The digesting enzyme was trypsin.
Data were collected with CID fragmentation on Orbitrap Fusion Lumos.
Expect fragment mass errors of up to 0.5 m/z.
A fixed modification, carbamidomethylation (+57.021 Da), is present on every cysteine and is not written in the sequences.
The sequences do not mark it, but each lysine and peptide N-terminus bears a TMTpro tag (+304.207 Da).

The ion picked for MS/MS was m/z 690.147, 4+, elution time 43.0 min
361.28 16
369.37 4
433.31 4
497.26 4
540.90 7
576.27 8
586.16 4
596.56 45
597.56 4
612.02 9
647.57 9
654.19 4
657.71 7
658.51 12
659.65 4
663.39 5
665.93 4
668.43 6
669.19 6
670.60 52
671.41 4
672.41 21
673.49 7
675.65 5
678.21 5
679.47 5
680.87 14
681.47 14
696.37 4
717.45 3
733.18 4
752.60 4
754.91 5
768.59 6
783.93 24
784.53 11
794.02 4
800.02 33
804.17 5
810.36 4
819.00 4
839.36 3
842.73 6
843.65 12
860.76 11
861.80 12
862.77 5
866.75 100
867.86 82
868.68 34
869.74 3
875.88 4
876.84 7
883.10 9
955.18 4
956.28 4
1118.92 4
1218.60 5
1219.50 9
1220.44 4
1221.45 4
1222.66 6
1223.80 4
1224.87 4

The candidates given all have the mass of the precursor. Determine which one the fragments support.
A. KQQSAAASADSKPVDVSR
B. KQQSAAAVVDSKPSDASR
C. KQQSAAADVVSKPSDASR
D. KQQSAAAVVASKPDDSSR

The answer is A.

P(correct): 99%
Ion assignments: y3+ 361.28 | y8++ 596.56 | b6++ 612.02 | b7++ 647.57 | y6+ 672.41 | y6+ iso1 673.49 | y10-NH3++ or y10-H2O++ 680.87 | y12++ 768.59 | b10++ 783.93 | b15+++ 800.02 | y13++ 804.17 | b17+++ 861.80 | y15++ 883.10 | b6+ 1222.66 | b6+ iso1 1223.80